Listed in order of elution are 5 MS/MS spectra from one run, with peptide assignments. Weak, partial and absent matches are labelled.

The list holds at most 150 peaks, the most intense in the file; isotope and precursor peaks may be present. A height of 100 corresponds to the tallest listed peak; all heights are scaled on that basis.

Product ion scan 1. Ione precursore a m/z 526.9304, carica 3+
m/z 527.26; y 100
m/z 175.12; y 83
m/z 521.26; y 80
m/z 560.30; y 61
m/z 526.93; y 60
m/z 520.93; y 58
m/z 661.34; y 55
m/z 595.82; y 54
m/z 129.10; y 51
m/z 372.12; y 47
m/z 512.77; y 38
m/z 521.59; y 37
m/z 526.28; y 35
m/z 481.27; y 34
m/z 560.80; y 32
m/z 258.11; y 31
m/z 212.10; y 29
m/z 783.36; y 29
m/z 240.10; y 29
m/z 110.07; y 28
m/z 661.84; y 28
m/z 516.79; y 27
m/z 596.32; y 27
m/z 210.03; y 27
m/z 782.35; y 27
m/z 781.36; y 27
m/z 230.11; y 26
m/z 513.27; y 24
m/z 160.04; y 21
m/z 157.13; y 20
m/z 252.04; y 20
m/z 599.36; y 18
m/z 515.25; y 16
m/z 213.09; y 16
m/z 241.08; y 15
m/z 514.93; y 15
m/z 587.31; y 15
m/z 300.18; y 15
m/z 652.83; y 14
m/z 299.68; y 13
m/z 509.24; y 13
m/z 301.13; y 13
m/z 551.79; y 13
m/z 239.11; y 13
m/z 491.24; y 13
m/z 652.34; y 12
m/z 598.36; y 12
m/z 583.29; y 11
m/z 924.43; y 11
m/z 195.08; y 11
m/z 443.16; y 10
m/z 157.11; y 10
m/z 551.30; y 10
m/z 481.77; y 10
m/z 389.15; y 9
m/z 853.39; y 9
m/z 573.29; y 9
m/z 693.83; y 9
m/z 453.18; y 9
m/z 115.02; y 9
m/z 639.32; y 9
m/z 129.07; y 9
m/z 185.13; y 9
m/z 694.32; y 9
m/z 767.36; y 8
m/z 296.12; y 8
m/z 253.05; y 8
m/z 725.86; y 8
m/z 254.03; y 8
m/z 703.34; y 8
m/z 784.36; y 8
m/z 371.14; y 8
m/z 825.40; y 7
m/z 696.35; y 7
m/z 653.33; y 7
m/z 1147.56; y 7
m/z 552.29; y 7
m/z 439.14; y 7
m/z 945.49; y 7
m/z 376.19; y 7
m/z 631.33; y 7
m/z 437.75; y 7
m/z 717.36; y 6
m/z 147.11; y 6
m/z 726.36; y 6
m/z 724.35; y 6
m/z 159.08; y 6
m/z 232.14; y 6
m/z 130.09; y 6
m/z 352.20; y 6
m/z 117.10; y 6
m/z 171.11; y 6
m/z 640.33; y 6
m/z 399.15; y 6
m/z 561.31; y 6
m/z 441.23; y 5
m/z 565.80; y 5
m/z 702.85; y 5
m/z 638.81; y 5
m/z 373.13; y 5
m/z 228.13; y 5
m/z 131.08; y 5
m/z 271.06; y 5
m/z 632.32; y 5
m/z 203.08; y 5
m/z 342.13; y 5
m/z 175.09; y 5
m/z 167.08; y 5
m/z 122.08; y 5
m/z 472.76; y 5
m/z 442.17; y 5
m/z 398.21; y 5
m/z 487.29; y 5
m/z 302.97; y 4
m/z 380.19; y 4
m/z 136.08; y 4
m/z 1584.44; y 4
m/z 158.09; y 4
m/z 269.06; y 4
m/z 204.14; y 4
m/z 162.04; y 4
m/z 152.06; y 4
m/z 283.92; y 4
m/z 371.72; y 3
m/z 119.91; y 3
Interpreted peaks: 175.12 y1, 437.75 y7(2+), 481.27 y8(2+), 516.79 y9(2+), 560.30 y10(2+), 595.82 y11(2+), 661.34 y12(2+), 441.23 y12(3+), 725.86 y13(2+), 258.11 b2, 389.15 b3, 157.11 y1-H2O, 158.09 y1-NH3, 472.76 y8-NH3(2+), 551.30 y10-H2O(2+), 551.79 y10-NH3(2+), 587.31 y11-NH3(2+), 652.34 y12-H2O(2+), 652.83 y12-NH3(2+), 717.36 y13-NH3(2+), 240.10 b2-H2O, 241.08 b2-NH3, 371.14 b3-H2O, 372.12 b3-NH3, 442.17 b4-H2O, 443.16 b4-NH3, 693.83 b13-H2O(2+), 694.32 b13-NH3(2+), 230.11 a2, 520.93 p-H2O(3+), 521.26 p-NH3(3+), 526.93 p(3+), 131.08 int AS-CO, 159.08 int AS, 175.09 int MA-CO, 203.08 int MA, 373.13 b3-NH3 M+1, 481.77 y8(2+) M+1, 521.59 p-NH3(3+) M+1, 552.29 y10-NH3(2+) M+1, 560.80 y10(2+) M+1, 561.31 y10(2+) M+2, 653.33 y12-NH3(2+) M+1, 661.84 y12(2+) M+1, 726.36 y13(2+) M+1
Best candidate: QEMASASSSQR(+28.03)GRR
Estimated confidence: possible, 45%
Other contenders: QEMASASSSQRGR(+28.03)R (possible, 45%)
Organism: Homo sapiens
Measured neutral mass: 1577.769 Da

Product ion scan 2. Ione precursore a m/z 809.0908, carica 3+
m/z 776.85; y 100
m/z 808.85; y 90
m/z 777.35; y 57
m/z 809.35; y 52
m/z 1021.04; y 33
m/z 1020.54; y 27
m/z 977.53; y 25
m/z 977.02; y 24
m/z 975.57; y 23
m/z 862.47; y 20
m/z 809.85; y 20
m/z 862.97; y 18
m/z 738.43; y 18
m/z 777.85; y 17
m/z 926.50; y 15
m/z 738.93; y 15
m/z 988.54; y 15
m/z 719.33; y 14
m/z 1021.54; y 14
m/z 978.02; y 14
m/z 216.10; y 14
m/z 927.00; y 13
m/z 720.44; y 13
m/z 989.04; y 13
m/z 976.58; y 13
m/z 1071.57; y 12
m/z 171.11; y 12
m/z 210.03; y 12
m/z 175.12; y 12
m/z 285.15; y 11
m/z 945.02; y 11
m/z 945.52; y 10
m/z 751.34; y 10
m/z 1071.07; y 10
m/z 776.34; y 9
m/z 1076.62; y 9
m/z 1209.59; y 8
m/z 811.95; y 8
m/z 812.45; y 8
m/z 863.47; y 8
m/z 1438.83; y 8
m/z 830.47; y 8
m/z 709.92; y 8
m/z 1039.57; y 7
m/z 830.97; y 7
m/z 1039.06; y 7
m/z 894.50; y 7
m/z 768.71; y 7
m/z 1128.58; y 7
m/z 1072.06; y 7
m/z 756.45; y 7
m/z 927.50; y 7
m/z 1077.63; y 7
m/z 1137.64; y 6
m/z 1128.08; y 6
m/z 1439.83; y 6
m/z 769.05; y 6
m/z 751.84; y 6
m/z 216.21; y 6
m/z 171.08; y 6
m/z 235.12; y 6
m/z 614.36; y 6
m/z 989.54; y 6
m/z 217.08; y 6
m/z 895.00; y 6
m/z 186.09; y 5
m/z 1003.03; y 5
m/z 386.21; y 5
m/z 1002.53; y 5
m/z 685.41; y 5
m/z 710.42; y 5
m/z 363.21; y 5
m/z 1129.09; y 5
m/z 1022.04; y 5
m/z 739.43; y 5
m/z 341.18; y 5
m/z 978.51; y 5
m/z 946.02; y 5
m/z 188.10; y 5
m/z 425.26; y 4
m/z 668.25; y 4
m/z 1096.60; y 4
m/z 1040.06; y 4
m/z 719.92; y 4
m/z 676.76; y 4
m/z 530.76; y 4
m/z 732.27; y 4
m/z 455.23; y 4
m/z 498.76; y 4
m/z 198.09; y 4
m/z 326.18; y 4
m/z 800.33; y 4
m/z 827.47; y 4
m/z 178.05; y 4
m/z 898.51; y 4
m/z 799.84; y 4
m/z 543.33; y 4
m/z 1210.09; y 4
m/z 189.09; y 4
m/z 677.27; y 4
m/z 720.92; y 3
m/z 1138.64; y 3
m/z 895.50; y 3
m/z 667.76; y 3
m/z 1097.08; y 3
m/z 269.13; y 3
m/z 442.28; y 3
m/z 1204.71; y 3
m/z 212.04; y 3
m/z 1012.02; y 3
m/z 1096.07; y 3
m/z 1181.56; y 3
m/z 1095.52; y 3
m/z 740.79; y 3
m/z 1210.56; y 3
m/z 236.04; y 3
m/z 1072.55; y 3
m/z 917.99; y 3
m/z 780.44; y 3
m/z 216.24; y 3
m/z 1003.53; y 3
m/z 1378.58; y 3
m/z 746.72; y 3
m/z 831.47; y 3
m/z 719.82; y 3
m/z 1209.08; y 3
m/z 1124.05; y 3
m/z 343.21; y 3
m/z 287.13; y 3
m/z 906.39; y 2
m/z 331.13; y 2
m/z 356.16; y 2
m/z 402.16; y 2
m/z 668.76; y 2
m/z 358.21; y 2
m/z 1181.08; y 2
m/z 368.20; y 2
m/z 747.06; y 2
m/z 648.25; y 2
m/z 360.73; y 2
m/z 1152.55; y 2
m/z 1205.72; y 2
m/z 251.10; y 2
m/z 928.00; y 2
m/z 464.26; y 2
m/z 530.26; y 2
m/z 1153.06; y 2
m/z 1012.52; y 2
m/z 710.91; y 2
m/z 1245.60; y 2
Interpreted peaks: 175.12 y1, 442.28 y4, 543.33 y5, 614.36 y6, 685.41 y7, 343.21 y7(2+), 827.47 y9, 898.51 y10, 1137.64 y13, 709.92 y15(2+), 738.43 y16(2+), 811.95 y17(2+), 862.47 y18(2+), 926.50 y19(2+), 977.02 y20(2+), 1020.54 y21(2+), 1071.07 y22(2+), 1128.08 y23(2+), 171.11 b2, 285.15 b3, 386.21 b4, 830.47 y18-CH4SO(2+), 894.50 y19-CH4SO(2+), 917.99 y19-NH3(2+), 945.02 y20-CH4SO(2+), 988.54 y21-CH4SO(2+), 1012.02 y21-NH3(2+), 1039.06 y22-CH4SO(2+), 368.20 b4-H2O, 455.23 b5-H2O, 358.21 a4, 269.13 int ANT-H2O, 287.13 int ANT, 341.18 int AATP, 710.42 y15(2+) M+1, 710.91 y15(2+) M+2, 738.93 y16(2+) M+1, 739.43 y16(2+) M+2, 812.45 y17(2+) M+1, 830.97 y18-CH4SO(2+) M+1, 831.47 y18-CH4SO(2+) M+2, 862.97 y18(2+) M+1, 863.47 y18(2+) M+2, 895.00 y19-CH4SO(2+) M+1, 895.50 y19-CH4SO(2+) M+2, 927.00 y19(2+) M+1, 927.50 y19(2+) M+2, 928.00 y19(2+) M+3, 945.52 y20-CH4SO(2+) M+1, 946.02 y20-CH4SO(2+) M+2, 977.53 y20(2+) M+1, 978.02 y20(2+) M+2, 978.51 y20(2+) M+3, 989.04 y21-CH4SO(2+) M+1, 989.54 y21-CH4SO(2+) M+2, 1012.52 y21-NH3(2+) M+1, 1021.04 y21(2+) M+1, 1021.54 y21(2+) M+2, 1022.04 y21(2+) M+3, 1039.57 y22-CH4SO(2+) M+1, 1040.06 y22-CH4SO(2+) M+2, 1071.57 y22(2+) M+1, 1072.06 y22(2+) M+2, 1128.58 y23(2+) M+1, 1129.09 y23(2+) M+2, 1138.64 y13 M+1
Best candidate: VANTSTQTM(+15.99)GPR(+28.03)PAAAAAAATPAVR
Estimated confidence: probable, 85%
Calculated monoisotopic mass: 2424.2543 Da
Organism: Homo sapiens
Measured neutral mass: 2424.251 Da

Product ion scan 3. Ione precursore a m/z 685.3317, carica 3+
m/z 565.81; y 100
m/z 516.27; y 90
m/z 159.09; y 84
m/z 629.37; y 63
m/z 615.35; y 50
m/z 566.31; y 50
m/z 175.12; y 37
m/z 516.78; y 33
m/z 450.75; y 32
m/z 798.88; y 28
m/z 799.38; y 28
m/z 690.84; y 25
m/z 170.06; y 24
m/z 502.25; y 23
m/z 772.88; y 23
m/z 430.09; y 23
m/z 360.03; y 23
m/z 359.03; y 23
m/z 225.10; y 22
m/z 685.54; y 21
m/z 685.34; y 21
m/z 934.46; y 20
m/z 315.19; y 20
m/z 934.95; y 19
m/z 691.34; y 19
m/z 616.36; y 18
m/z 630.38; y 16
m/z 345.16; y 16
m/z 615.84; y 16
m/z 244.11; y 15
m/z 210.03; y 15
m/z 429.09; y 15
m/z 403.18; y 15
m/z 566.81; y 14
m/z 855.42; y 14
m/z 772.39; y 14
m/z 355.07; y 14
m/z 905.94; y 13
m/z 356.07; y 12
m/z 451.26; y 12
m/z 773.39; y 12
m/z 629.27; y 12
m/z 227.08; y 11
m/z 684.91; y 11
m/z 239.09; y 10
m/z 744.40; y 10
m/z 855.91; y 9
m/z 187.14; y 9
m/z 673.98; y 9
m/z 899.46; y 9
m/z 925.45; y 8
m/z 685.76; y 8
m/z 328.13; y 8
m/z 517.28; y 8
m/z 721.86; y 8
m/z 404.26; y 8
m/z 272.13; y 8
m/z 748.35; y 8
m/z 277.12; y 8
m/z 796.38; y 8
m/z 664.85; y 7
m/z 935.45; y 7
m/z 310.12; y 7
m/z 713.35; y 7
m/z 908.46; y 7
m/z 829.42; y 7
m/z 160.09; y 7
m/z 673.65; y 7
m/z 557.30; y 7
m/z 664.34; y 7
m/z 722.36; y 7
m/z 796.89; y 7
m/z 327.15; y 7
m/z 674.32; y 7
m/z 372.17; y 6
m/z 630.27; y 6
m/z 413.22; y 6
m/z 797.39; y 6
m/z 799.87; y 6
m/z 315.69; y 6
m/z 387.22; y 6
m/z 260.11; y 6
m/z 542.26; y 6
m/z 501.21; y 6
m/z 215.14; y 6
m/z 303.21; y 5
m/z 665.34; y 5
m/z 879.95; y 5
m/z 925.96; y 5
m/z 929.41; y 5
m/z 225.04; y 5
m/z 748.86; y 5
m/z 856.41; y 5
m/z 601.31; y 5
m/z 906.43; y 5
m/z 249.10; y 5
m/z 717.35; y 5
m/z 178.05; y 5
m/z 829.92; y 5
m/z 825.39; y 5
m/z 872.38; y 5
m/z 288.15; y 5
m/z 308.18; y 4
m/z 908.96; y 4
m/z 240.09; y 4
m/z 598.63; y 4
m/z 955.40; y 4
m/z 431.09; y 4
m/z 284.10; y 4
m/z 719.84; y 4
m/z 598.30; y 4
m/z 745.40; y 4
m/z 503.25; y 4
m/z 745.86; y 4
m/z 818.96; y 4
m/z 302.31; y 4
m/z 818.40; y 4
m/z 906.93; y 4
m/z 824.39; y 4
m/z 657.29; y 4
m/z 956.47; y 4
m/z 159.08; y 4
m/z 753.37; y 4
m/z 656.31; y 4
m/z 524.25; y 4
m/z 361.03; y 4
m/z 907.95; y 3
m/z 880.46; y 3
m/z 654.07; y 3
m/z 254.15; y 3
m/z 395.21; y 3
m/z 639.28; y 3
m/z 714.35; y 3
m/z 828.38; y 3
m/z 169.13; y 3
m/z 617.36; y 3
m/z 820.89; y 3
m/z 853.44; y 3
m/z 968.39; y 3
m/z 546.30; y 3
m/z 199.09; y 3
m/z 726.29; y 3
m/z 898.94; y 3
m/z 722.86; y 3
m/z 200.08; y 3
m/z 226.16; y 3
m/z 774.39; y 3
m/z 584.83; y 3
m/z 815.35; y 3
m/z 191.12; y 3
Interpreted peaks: 175.12 y1, 303.21 y2, 404.26 y3, 629.37 y5, 315.19 y5(2+), 744.40 y6, 450.75 y7(2+), 516.27 y8(2+), 565.81 y9(2+), 690.84 y11(2+), 748.35 y12(2+), 798.88 y13(2+), 855.42 y14(2+), 905.94 y15(2+), 934.46 y16(2+), 244.11 b2, 345.16 b3, 557.30 y9-NH3(2+), 925.45 y16-H2O(2+), 327.15 b3-H2O, 656.31 b6-H2O, 159.08 int GT, 187.14 int TL-CO, 215.14 int TL, 272.13 int RD, 288.15 int MR, 387.22 int VMR, 403.18 int MRD, 502.25 int VMRD, 159.09 immonium W, 160.09 immonium W M+1, 315.69 y5(2+) M+1, 451.26 y7(2+) M+1, 503.25 int VMRD M+1, 516.78 y8(2+) M+1, 517.28 y8(2+) M+2, 566.31 y9(2+) M+1, 566.81 y9(2+) M+2, 630.38 y5 M+1, 691.34 y11(2+) M+1, 748.86 y12(2+) M+1, 799.38 y13(2+) M+1, 799.87 y13(2+) M+2, 934.95 y16(2+) M+1
Best candidate: WGTLTDC(+47.98)VVMRDPQTKR
Estimated confidence: probable, 90%
Calculated monoisotopic mass: 2052.9721 Da
Organism: Homo sapiens
Measured neutral mass: 2052.973 Da

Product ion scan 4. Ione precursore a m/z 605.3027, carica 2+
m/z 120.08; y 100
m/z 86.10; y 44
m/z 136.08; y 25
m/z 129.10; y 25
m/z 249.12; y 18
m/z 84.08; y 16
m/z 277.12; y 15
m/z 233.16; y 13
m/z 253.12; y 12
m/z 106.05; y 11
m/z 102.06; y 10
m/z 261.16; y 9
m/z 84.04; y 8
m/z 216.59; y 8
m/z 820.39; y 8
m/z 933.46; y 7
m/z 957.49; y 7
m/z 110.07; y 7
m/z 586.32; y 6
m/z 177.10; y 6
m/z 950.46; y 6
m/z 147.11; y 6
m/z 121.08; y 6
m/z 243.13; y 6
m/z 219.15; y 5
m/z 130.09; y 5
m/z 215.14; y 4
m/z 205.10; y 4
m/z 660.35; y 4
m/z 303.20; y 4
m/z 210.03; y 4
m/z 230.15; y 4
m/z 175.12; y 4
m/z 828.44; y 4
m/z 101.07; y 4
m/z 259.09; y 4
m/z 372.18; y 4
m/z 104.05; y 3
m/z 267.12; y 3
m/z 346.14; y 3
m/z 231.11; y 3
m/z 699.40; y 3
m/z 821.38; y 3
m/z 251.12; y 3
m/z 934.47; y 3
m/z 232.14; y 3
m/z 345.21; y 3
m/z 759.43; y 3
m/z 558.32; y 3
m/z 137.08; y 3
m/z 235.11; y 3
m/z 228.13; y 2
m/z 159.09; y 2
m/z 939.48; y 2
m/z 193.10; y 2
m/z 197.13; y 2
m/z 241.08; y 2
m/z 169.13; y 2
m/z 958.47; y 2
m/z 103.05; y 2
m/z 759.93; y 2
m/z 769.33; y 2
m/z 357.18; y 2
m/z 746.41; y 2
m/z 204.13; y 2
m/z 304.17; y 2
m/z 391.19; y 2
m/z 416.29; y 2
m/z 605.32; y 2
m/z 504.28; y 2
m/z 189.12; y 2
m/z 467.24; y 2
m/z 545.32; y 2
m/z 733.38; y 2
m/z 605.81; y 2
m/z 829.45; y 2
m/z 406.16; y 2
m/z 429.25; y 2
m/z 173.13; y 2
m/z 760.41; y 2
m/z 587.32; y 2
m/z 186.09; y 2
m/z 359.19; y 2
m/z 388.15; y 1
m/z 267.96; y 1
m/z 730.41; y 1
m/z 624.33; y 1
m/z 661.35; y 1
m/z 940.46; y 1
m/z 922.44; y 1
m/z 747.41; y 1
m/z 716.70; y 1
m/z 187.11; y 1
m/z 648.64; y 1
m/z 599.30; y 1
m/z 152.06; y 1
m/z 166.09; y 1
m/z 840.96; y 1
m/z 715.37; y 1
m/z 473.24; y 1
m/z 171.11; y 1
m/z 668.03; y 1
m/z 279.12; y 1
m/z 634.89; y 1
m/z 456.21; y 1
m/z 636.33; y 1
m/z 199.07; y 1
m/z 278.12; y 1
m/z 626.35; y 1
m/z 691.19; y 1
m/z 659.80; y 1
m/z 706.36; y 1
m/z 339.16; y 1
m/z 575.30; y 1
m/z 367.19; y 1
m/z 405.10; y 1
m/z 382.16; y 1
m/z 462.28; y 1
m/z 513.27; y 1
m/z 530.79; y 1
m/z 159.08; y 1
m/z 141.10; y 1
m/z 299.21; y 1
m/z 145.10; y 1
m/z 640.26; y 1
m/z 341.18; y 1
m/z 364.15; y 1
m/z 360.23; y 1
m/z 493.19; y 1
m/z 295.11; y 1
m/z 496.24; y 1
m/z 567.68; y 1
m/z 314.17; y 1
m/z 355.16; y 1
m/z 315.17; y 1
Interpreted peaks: 106.05 y1, 253.12 y2, 382.16 y3, 230.15 b2, 359.19 b3, 473.24 b4, 586.32 b5, 699.40 b6, 828.44 b7, 957.49 b8, 235.11 y2-H2O, 364.15 y3-H2O, 493.19 y4-H2O, 341.18 b3-H2O, 456.21 b4-NH3, 939.48 b8-H2O, 940.46 b8-NH3, 558.32 a5, 339.16 int ENI-H2O, 357.18 int ENI, 372.18 int LEE, 388.15 int EEF-H2O, 406.16 int EEF, 84.04 immonium E-H2O, 84.08 immonium K-NH3, 86.10 immonium L/I, 102.06 immonium E, 120.08 immonium F, 121.08 immonium F M+1, 587.32 b5 M+1, 829.45 b7 M+1
Best candidate: TKENILEEFS
Estimated confidence: probable, 95%
Calculated monoisotopic mass: 1208.5925 Da
Organism: Homo sapiens
Measured neutral mass: 1208.591 Da

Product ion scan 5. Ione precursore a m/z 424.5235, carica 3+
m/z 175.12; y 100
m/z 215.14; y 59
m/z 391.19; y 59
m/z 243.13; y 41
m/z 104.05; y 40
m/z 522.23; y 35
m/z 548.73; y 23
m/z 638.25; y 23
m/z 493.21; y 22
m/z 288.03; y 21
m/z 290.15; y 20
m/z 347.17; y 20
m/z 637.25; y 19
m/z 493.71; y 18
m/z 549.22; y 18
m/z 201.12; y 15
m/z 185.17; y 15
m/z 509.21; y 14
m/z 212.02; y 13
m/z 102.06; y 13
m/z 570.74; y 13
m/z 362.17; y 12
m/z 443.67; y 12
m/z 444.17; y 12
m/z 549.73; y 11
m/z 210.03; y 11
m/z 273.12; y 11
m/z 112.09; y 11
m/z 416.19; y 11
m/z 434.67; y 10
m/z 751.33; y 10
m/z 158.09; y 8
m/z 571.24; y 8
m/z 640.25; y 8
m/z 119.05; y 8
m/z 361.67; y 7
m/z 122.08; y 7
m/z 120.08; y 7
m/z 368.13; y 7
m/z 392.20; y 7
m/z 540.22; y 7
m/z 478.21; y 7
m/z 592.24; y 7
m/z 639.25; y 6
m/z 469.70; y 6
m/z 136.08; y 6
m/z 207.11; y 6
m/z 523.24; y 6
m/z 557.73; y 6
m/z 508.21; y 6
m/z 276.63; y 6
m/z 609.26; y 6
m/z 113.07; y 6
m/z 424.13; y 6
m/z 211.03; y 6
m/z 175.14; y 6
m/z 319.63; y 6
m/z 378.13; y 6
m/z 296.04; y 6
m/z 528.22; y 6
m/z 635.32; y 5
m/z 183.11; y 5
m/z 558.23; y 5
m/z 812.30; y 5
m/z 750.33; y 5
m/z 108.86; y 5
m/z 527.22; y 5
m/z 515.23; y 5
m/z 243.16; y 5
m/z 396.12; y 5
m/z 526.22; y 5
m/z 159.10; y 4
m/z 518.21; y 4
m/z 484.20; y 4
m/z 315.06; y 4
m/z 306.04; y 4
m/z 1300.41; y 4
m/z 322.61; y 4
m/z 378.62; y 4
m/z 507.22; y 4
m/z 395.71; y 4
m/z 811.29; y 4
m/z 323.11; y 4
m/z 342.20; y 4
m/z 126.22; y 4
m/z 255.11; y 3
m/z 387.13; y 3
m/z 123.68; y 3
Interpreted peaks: 175.12 y1, 290.15 y2, 391.19 y3, 522.23 y4, 635.32 y5, 515.23 y8(2+), 243.13 b2, 342.20 b3, 637.25 b5, 750.33 b6, 158.09 y1-NH3, 273.12 y2-NH3, 570.74 y9-H2O(2+), 215.14 a2, 102.06 immonium E, 104.05 immonium M, 112.09 immonium R-NH3, 392.20 y3 M+1, 523.24 y4 M+1, 571.24 y9-H2O(2+) M+1
Best candidate: IEVIEIMTDR, carrying an iron(III) ion in place of three protons (+52.911 Da) at an undetermined site
Estimated confidence: probable, 90%
Measured neutral mass: 1270.549 Da

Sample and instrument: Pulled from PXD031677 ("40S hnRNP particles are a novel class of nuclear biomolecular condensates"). Origin (species): Homo sapiens. The proteins underwent trypsin digestion.